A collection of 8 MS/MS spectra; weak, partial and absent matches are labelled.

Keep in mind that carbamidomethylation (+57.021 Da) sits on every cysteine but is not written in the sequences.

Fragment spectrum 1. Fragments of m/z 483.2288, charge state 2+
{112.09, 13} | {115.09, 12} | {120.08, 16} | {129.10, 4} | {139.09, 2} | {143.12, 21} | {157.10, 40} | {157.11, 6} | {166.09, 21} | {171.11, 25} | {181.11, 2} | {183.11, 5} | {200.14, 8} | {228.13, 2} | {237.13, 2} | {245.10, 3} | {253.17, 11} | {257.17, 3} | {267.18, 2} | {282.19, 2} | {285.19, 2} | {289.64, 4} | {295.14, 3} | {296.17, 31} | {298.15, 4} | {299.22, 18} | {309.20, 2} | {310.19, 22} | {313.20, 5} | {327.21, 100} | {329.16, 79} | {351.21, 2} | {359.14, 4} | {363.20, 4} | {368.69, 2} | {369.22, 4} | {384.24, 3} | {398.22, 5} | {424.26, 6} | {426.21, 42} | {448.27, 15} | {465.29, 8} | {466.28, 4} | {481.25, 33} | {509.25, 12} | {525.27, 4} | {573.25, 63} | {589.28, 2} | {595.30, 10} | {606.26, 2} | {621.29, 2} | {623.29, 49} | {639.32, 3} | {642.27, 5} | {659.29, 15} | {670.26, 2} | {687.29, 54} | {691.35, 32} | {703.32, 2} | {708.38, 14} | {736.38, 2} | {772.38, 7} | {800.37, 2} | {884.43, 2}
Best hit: RGDPM(ox)NIF
Confidence: good
Alternatives: none
Modifications: oxidation on M5 | Precursor mass error: -0.6 ppm | Organism: Caenorhabditis elegans | Observed mass: 964.443 Da
Peak identities:
{112.09, 13} "immonium R-NH3" | {115.09, 12} "?" | {120.08, 16} "immonium F" | {129.10, 4} "?" | {139.09, 2} "?" | {143.12, 21} "?" | {157.10, 40} "?" | {157.11, 6} "?" | {166.09, 21} "y1" | {171.11, 25} "?" | {181.11, 2} "?" | {183.11, 5} "?" | {200.14, 8} "?" | {228.13, 2} "?" | {237.13, 2} "?" | {245.10, 3} "?" | {253.17, 11} "?" | {257.17, 3} "?" | {267.18, 2} "?" | {282.19, 2} "?" | {285.19, 2} "?" | {289.64, 4} "?" | {295.14, 3} "?" | {296.17, 31} "?" | {298.15, 4} "?" | {299.22, 18} "?" | {309.20, 2} "?" | {310.19, 22} "?" | {313.20, 5} "?" | {327.21, 100} "?" | {329.16, 79} "b3" | {351.21, 2} "?" | {359.14, 4} "int(PM(ox)N)" | {363.20, 4} "?" | {368.69, 2} "?" | {369.22, 4} "?" | {384.24, 3} "?" | {398.22, 5} "a4" | {424.26, 6} "?" | {426.21, 42} "b4" | {448.27, 15} "?" | {465.29, 8} "?" | {466.28, 4} "?" | {481.25, 33} "?" | {509.25, 12} "b5-CH4SO" | {525.27, 4} "?" | {573.25, 63} "b5" | {589.28, 2} "?" | {595.30, 10} "?" | {606.26, 2} "?" | {621.29, 2} "?" | {623.29, 49} "b6-CH4SO" | {639.32, 3} "?" | {642.27, 5} "?" | {659.29, 15} "a6" | {670.26, 2} "b6-NH3" | {687.29, 54} "b6" | {691.35, 32} "?" | {703.32, 2} "?" | {708.38, 14} "?" | {736.38, 2} "b7-CH4SO" | {772.38, 7} "a7" | {800.37, 2} "b7" | {884.43, 2} "?"

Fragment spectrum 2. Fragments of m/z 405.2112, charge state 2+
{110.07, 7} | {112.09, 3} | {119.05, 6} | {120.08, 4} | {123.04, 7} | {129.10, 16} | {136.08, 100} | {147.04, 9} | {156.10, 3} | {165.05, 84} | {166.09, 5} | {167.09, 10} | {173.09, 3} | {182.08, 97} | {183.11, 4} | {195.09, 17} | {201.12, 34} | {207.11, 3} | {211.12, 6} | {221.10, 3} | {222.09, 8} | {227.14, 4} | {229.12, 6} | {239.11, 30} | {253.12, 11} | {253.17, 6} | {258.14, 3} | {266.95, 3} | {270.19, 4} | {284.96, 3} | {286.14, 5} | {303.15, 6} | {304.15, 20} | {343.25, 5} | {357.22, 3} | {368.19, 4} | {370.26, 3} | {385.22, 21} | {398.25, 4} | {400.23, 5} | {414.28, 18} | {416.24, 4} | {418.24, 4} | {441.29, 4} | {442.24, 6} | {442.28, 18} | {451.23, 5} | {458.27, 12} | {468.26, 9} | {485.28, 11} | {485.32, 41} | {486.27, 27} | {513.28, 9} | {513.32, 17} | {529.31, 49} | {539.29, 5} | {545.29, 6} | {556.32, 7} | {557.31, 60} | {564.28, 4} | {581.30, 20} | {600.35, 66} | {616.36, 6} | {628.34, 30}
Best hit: DIRTAAY
Confidence: good
Alternatives: none
Modifications: none | Precursor mass error: -0.1 ppm | Organism: Caenorhabditis elegans | Observed mass: 808.408 Da
Peak identities:
{110.07, 7} "?" | {112.09, 3} "immonium R-NH3" | {119.05, 6} "?" | {120.08, 4} "?" | {123.04, 7} "?" | {129.10, 16} "?" | {136.08, 100} "immonium Y" | {147.04, 9} "?" | {156.10, 3} "?" | {165.05, 84} "?" | {166.09, 5} "?" | {167.09, 10} "?" | {173.09, 3} "int(TA)" | {182.08, 97} "y1" | {183.11, 4} "?" | {195.09, 17} "?" | {201.12, 34} "a2" | {207.11, 3} "?" | {211.12, 6} "?" | {221.10, 3} "?" | {222.09, 8} "?" | {227.14, 4} "?" | {229.12, 6} "b2" | {239.11, 30} "?" | {253.12, 11} "y2" | {253.17, 6} "?" | {258.14, 3} "?" | {266.95, 3} "?" | {270.19, 4} "int(IR)" | {284.96, 3} "?" | {286.14, 5} "?" | {303.15, 6} "?" | {304.15, 20} "?" | {343.25, 5} "?" | {357.22, 3} "a3" | {368.19, 4} "b3-NH3" | {370.26, 3} "?" | {385.22, 21} "b3" | {398.25, 4} "?" | {400.23, 5} "int(RTAA)" | {414.28, 18} "?" | {416.24, 4} "?" | {418.24, 4} "?" | {441.29, 4} "?" | {442.24, 6} "?" | {442.28, 18} "int(IRTA)" | {451.23, 5} "?" | {458.27, 12} "a4" | {468.26, 9} "b4-H2O" | {485.28, 11} "?" | {485.32, 41} "?" | {486.27, 27} "b4" | {513.28, 9} "?" | {513.32, 17} "?" | {529.31, 49} "a5" | {539.29, 5} "b5-H2O" | {545.29, 6} "?" | {556.32, 7} "?" | {557.31, 60} "b5" | {564.28, 4} "y5-NH3" | {581.30, 20} "y5" | {600.35, 66} "a6" | {616.36, 6} "?" | {628.34, 30} "b6"

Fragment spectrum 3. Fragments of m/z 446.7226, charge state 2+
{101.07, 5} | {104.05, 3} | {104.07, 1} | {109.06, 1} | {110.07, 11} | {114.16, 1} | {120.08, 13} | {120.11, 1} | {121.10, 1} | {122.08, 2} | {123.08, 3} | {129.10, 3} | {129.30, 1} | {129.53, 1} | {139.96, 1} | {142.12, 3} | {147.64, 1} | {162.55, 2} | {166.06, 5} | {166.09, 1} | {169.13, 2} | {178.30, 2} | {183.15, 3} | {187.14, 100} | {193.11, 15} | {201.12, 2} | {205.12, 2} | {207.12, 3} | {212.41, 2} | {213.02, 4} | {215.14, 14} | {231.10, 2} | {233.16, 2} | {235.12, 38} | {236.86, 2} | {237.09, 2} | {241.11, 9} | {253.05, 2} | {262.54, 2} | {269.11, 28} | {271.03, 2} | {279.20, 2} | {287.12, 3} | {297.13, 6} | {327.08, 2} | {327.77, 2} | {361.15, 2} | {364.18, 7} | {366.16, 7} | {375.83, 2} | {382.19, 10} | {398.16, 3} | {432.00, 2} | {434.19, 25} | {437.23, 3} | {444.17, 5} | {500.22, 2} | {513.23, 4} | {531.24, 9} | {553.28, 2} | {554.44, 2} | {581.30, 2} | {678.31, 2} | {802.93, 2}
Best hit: TLFPHMF
Confidence: good
Alternatives: none
Modifications: none | Precursor mass error: -0.7 ppm | Organism: Caenorhabditis elegans | Observed mass: 891.431 Da
Peak identities:
{101.07, 5} "?" | {104.05, 3} "immonium M" | {104.07, 1} "?" | {109.06, 1} "?" | {110.07, 11} "immonium H" | {114.16, 1} "?" | {120.08, 13} "immonium F" | {120.11, 1} "?" | {121.10, 1} "?" | {122.08, 2} "?" | {123.08, 3} "?" | {129.10, 3} "?" | {129.30, 1} "?" | {129.53, 1} "?" | {139.96, 1} "?" | {142.12, 3} "?" | {147.64, 1} "?" | {162.55, 2} "?" | {166.06, 5} "?" | {166.09, 1} "y1" | {169.13, 2} "?" | {178.30, 2} "?" | {183.15, 3} "?" | {187.14, 100} "a2" | {193.11, 15} "?" | {201.12, 2} "?" | {205.12, 2} "?" | {207.12, 3} "int(PH-CO)" | {212.41, 2} "?" | {213.02, 4} "?" | {215.14, 14} "b2" | {231.10, 2} "?" | {233.16, 2} "?" | {235.12, 38} "int(PH)" | {236.86, 2} "?" | {237.09, 2} "?" | {241.11, 9} "int(HM-CO)" | {253.05, 2} "?" | {262.54, 2} "?" | {269.11, 28} "int(HM)" | {271.03, 2} "?" | {279.20, 2} "?" | {287.12, 3} "?" | {297.13, 6} "y2" | {327.08, 2} "?" | {327.77, 2} "?" | {361.15, 2} "?" | {364.18, 7} "?" | {366.16, 7} "int(PHM)" | {375.83, 2} "?" | {382.19, 10} "int(FPH)" | {398.16, 3} "?" | {432.00, 2} "?" | {434.19, 25} "y3" | {437.23, 3} "?" | {444.17, 5} "?" | {500.22, 2} "?" | {513.23, 4} "y4-H2O" | {531.24, 9} "y4" | {553.28, 2} "?" | {554.44, 2} "?" | {581.30, 2} "?" | {678.31, 2} "y5" | {802.93, 2} "?"

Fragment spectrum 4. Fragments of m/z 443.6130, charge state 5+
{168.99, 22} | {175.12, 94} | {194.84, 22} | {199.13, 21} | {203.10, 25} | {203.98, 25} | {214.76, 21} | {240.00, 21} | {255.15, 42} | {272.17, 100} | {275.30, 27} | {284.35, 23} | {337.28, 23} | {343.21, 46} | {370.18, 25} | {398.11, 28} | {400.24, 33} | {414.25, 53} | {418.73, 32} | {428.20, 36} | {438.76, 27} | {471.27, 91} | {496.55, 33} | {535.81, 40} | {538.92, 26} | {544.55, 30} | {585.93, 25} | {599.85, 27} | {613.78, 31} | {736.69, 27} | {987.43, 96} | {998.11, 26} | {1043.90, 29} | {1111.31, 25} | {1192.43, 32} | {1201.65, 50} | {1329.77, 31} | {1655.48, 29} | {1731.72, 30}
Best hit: unknown
Observed mass: 2213.029 Da

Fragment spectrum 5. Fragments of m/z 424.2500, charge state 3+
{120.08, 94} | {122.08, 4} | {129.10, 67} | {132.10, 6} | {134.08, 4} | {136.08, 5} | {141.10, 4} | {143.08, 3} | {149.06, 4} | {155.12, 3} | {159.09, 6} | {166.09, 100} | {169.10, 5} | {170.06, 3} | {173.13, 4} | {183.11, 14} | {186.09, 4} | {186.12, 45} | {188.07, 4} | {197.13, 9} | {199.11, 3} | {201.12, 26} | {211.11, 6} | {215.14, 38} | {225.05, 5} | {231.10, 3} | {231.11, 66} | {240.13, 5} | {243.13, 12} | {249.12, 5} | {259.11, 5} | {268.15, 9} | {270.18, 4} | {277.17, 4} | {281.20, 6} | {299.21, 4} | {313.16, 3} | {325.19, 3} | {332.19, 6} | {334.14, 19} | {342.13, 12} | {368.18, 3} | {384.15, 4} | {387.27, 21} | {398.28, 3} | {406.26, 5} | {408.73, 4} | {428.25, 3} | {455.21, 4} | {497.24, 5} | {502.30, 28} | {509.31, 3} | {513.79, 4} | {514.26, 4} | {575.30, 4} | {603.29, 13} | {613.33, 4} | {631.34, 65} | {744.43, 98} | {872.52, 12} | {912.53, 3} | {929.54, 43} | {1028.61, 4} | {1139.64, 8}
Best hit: LEVGKLEDRVL
Confidence: firm
Alternatives: none
Modifications: none | Precursor mass error: -0.8 ppm | Organism: Caenorhabditis elegans | Observed mass: 1269.728 Da
Peak identities:
{120.08, 94} "?" | {122.08, 4} "?" | {129.10, 67} "?" | {132.10, 6} "y1" | {134.08, 4} "?" | {136.08, 5} "?" | {141.10, 4} "?" | {143.08, 3} "?" | {149.06, 4} "?" | {155.12, 3} "?" | {159.09, 6} "?" | {166.09, 100} "?" | {169.10, 5} "?" | {170.06, 3} "?" | {173.13, 4} "?" | {183.11, 14} "?" | {186.09, 4} "?" | {186.12, 45} "?" | {188.07, 4} "?" | {197.13, 9} "?" | {199.11, 3} "?" | {201.12, 26} "?" | {211.11, 6} "?" | {215.14, 38} "a2" | {225.05, 5} "?" | {231.10, 3} "?" | {231.11, 66} "?" | {240.13, 5} "?" | {243.13, 12} "b2" | {249.12, 5} "?" | {259.11, 5} "?" | {268.15, 9} "?" | {270.18, 4} "?" | {277.17, 4} "?" | {281.20, 6} "?" | {299.21, 4} "int(GKL)" | {313.16, 3} "?" | {325.19, 3} "?" | {332.19, 6} "?" | {334.14, 19} "?" | {342.13, 12} "?" | {368.18, 3} "?" | {384.15, 4} "?" | {387.27, 21} "y3" | {398.28, 3} "int(VGKL)" | {406.26, 5} "?" | {408.73, 4} "?" | {428.25, 3} "y7-NH3++" | {455.21, 4} "?" | {497.24, 5} "?" | {502.30, 28} "y4" | {509.31, 3} "b5-H2O" | {513.79, 4} "?" | {514.26, 4} "int(LEDR)" | {575.30, 4} "?" | {603.29, 13} "?" | {613.33, 4} "y5-H2O" | {631.34, 65} "y5" | {744.43, 98} "y6" | {872.52, 12} "y7" | {912.53, 3} "?" | {929.54, 43} "y8" | {1028.61, 4} "y9" | {1139.64, 8} "b10"

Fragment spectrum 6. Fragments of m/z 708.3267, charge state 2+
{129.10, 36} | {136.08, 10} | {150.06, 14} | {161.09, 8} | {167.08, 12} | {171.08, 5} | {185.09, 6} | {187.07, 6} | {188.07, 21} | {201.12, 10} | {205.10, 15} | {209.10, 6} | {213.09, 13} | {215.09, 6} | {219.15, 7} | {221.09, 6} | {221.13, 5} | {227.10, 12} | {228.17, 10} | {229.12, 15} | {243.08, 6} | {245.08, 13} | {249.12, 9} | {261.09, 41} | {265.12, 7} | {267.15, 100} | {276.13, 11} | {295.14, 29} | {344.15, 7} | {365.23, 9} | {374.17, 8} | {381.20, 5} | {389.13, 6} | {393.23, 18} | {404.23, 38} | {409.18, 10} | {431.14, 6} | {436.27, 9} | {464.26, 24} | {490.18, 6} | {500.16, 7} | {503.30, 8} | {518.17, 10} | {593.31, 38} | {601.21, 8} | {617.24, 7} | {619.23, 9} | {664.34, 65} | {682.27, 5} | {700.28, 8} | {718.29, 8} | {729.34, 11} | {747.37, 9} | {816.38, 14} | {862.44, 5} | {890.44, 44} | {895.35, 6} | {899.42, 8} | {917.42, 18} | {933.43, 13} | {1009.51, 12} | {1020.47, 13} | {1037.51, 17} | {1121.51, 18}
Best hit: FFTSGEDEVKAW
Confidence: firm
Alternatives: none
Modifications: none | Precursor mass error: -1.2 ppm | Organism: Caenorhabditis elegans | Observed mass: 1414.639 Da
Peak identities:
{129.10, 36} "?" | {136.08, 10} "?" | {150.06, 14} "?" | {161.09, 8} "?" | {167.08, 12} "?" | {171.08, 5} "?" | {185.09, 6} "?" | {187.07, 6} "?" | {188.07, 21} "?" | {201.12, 10} "?" | {205.10, 15} "y1" | {209.10, 6} "?" | {213.09, 13} "?" | {215.09, 6} "?" | {219.15, 7} "?" | {221.09, 6} "?" | {221.13, 5} "?" | {227.10, 12} "?" | {228.17, 10} "?" | {229.12, 15} "?" | {243.08, 6} "?" | {245.08, 13} "?" | {249.12, 9} "?" | {261.09, 41} "?" | {265.12, 7} "?" | {267.15, 100} "a2" | {276.13, 11} "y2" | {295.14, 29} "b2" | {344.15, 7} "int(DEV)" | {365.23, 9} "?" | {374.17, 8} "?" | {381.20, 5} "?" | {389.13, 6} "int(SGED)" | {393.23, 18} "?" | {404.23, 38} "y3" | {409.18, 10} "?" | {431.14, 6} "int(GEDE)" | {436.27, 9} "?" | {464.26, 24} "?" | {490.18, 6} "?" | {500.16, 7} "?" | {503.30, 8} "y4" | {518.17, 10} "?" | {593.31, 38} "?" | {601.21, 8} "?" | {617.24, 7} "?" | {619.23, 9} "?" | {664.34, 65} "?" | {682.27, 5} "?" | {700.28, 8} "?" | {718.29, 8} "?" | {729.34, 11} "?" | {747.37, 9} "y6" | {816.38, 14} "?" | {862.44, 5} "?" | {890.44, 44} "?" | {895.35, 6} "b8-H2O" | {899.42, 8} "?" | {917.42, 18} "?" | {933.43, 13} "y8" | {1009.51, 12} "?" | {1020.47, 13} "y9" | {1037.51, 17} "?" | {1121.51, 18} "y10"

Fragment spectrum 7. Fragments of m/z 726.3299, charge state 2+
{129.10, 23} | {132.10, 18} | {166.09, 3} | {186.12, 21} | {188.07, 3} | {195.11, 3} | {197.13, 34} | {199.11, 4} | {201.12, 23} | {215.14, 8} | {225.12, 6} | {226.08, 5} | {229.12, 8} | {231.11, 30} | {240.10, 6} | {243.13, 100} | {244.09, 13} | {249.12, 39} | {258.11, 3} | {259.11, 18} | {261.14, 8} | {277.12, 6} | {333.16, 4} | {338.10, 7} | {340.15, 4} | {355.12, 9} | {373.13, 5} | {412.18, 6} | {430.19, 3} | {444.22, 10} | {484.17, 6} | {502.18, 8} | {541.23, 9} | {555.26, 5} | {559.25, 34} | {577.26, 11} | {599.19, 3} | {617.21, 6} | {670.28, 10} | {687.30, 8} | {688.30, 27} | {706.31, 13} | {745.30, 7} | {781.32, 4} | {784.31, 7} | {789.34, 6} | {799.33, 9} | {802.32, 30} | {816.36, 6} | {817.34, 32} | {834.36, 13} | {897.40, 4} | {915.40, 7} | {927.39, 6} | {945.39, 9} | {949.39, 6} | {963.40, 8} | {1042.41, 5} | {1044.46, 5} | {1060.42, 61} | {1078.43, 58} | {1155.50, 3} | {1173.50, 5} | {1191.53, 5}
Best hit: EFGKDEEQDLEL
Confidence: firm
Alternatives: none
Modifications: none | Precursor mass error: -0.8 ppm | Organism: Caenorhabditis elegans | Observed mass: 1450.645 Da
Peak identities:
{129.10, 23} "?" | {132.10, 18} "y1" | {166.09, 3} "?" | {186.12, 21} "int(GK)" | {188.07, 3} "?" | {195.11, 3} "?" | {197.13, 34} "?" | {199.11, 4} "?" | {201.12, 23} "int(DL-CO)" | {215.14, 8} "?" | {225.12, 6} "?" | {226.08, 5} "?" | {229.12, 8} "int(DL)" | {231.11, 30} "?" | {240.10, 6} "int(EQ-H2O)" | {243.13, 100} "y2-H2O" | {244.09, 13} "int(QD)" | {249.12, 39} "a2" | {258.11, 3} "int(EQ)" | {259.11, 18} "b2-H2O" | {261.14, 8} "y2" | {277.12, 6} "b2" | {333.16, 4} "?" | {338.10, 7} "?" | {340.15, 4} "?" | {355.12, 9} "int(EQD-H2O)" | {373.13, 5} "int(EQD)" | {412.18, 6} "?" | {430.19, 3} "int(GKDE)" | {444.22, 10} "b4-H2O" | {484.17, 6} "?" | {502.18, 8} "int(DEEQ)" | {541.23, 9} "?" | {555.26, 5} "?" | {559.25, 34} "b5-H2O" | {577.26, 11} "b5" | {599.19, 3} "?" | {617.21, 6} "?" | {670.28, 10} "?" | {687.30, 8} "?" | {688.30, 27} "b6-H2O" | {706.31, 13} "b6" | {745.30, 7} "?" | {781.32, 4} "?" | {784.31, 7} "?" | {789.34, 6} "?" | {799.33, 9} "?" | {802.32, 30} "?" | {816.36, 6} "?" | {817.34, 32} "b7-H2O" | {834.36, 13} "?" | {897.40, 4} "?" | {915.40, 7} "?" | {927.39, 6} "?" | {945.39, 9} "b8-H2O" | {949.39, 6} "?" | {963.40, 8} "b8" | {1042.41, 5} "?" | {1044.46, 5} "?" | {1060.42, 61} "b9-H2O" | {1078.43, 58} "b9" | {1155.50, 3} "?" | {1173.50, 5} "b10-H2O" | {1191.53, 5} "b10"

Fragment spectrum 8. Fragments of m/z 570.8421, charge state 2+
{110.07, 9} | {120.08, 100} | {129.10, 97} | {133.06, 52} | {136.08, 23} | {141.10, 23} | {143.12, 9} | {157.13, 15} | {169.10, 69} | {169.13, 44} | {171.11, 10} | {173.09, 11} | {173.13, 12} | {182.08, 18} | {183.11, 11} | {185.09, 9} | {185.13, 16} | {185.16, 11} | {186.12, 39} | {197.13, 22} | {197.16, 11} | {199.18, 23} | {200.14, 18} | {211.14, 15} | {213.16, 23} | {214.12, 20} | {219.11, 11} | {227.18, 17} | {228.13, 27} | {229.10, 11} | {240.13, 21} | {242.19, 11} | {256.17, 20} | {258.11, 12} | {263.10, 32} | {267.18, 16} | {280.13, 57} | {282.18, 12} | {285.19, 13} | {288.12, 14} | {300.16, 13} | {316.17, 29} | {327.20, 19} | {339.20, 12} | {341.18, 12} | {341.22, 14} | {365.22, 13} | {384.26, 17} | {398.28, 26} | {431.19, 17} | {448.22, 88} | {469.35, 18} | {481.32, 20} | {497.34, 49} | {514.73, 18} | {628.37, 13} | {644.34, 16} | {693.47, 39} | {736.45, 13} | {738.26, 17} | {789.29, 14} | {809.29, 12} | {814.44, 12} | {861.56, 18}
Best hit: GKVVLPVPAFN
Confidence: good
Alternatives: none
Modifications: none | Precursor mass error: -0.6 ppm | Observed mass: 1139.670 Da
Peak identities:
{110.07, 9} "?" | {120.08, 100} "immonium F" | {129.10, 97} "?" | {133.06, 52} "y1" | {136.08, 23} "?" | {141.10, 23} "?" | {143.12, 9} "?" | {157.13, 15} "?" | {169.10, 69} "b2-NH3" | {169.13, 44} "int(PV-CO)" | {171.11, 10} "?" | {173.09, 11} "?" | {173.13, 12} "?" | {182.08, 18} "?" | {183.11, 11} "?" | {185.09, 9} "?" | {185.13, 16} "?" | {185.16, 11} "int(VL-CO)" | {186.12, 39} "b2" | {197.13, 22} "int(PV)" | {197.16, 11} "?" | {199.18, 23} "?" | {200.14, 18} "?" | {211.14, 15} "int(LP)" | {213.16, 23} "int(VL)" | {214.12, 20} "?" | {219.11, 11} "int(AF)" | {227.18, 17} "?" | {228.13, 27} "?" | {229.10, 11} "?" | {240.13, 21} "?" | {242.19, 11} "?" | {256.17, 20} "?" | {258.11, 12} "?" | {263.10, 32} "y2-NH3" | {267.18, 16} "b3-H2O" | {280.13, 57} "y2" | {282.18, 12} "?" | {285.19, 13} "b3" | {288.12, 14} "?" | {300.16, 13} "?" | {316.17, 29} "int(PAF)" | {327.20, 19} "?" | {339.20, 12} "?" | {341.18, 12} "?" | {341.22, 14} "?" | {365.22, 13} "int(PVPA)" | {384.26, 17} "b4" | {398.28, 26} "?" | {431.19, 17} "y4-NH3" | {448.22, 88} "y4" | {469.35, 18} "a5" | {481.32, 20} "?" | {497.34, 49} "b5" | {514.73, 18} "?" | {628.37, 13} "?" | {644.34, 16} "y6" | {693.47, 39} "b7" | {736.45, 13} "?" | {738.26, 17} "?" | {789.29, 14} "?" | {809.29, 12} "?" | {814.44, 12} "?" | {861.56, 18} "b9"

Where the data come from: organism=Caenorhabditis elegans. The protein sample was treated with chymotrypsin for digestion.